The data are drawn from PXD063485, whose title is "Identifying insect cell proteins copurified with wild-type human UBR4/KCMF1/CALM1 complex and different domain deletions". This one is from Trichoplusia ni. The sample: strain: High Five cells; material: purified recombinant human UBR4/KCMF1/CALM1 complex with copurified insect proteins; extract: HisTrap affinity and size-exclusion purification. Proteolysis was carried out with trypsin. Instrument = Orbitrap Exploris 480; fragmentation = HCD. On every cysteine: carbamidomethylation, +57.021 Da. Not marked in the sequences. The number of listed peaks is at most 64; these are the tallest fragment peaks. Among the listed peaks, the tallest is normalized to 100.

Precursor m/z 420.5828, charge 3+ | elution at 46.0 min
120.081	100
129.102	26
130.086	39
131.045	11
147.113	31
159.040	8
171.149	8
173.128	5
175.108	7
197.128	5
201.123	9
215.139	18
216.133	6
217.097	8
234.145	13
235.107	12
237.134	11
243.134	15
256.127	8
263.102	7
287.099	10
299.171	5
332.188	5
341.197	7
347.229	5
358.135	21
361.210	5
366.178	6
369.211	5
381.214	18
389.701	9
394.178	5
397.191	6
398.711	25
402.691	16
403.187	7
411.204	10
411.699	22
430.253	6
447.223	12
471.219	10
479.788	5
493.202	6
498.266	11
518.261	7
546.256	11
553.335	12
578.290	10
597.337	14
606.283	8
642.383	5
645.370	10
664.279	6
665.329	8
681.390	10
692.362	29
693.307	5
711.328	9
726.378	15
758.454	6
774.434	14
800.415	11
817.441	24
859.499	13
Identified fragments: {"y(1) +K": 147.113, "y(5)": 645.370, "y(6) +L": 758.454, "y(7) +T": 859.499, "y(7)++": 430.253, "y(8)++ +V": 479.788, "y(1)-H2O": 129.102, "y(1)-NH3": 130.086, "a(2)": 175.108}
Putative peptide: TTVVTLENRVK
P(correct): 90%
Competing matches: none found
Modifications: none
Elemental formula: C54H98N16O18
Matched intensity: 18%
Bond coverage: 5 of 10
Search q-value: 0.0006
From protein: Centrosomin isoform X1 (LOC113501081, A0A7E5WBV2)
Protein's organism: Trichoplusia ni